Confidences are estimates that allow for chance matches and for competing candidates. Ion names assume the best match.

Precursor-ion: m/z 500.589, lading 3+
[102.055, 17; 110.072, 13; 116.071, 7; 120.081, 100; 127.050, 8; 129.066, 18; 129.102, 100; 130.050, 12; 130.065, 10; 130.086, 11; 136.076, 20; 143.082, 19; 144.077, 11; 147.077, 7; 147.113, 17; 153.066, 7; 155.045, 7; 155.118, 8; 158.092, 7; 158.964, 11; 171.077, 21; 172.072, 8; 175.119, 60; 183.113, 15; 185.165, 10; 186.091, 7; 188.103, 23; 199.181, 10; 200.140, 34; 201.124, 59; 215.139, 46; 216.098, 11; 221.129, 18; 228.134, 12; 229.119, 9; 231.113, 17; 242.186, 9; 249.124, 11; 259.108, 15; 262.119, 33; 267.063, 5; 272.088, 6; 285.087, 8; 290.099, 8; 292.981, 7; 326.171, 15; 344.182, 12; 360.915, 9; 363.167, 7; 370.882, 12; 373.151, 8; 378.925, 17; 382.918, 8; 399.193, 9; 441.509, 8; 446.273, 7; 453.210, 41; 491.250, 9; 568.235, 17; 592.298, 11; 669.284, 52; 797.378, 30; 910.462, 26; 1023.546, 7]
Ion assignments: 175.119 (y1+); 453.210 (y3+); 568.235 (y4+); 669.284 (y5+); 797.378 (y6+); 399.193 (y6++); 910.462 (y7+); 1023.546 (y8+); 216.098 (b2+); 363.167 (b3+); 158.092 (y1-NH3+); 188.103 (a2+); 120.081 (immonium F); 136.076 (immonium Y)
Candidates, best first:
1. NTFNILKTDYDR (0.99)
Theoretical neutral mass: 1498.7416 Da
Matched intensity: 35%
Cleavages seen: 9 of 11
Observed mass: 1498.745 Da
Termini: one end was not made by the enzyme
Residues whose order the peaks leave open: N1-T2, Y10-D11

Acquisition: Sample organism: Rattus norvegicus. Conditions of this sample: method: nanoLC-MS/MS, data-dependent acquisition, label-free. Proteolysis: trypsin.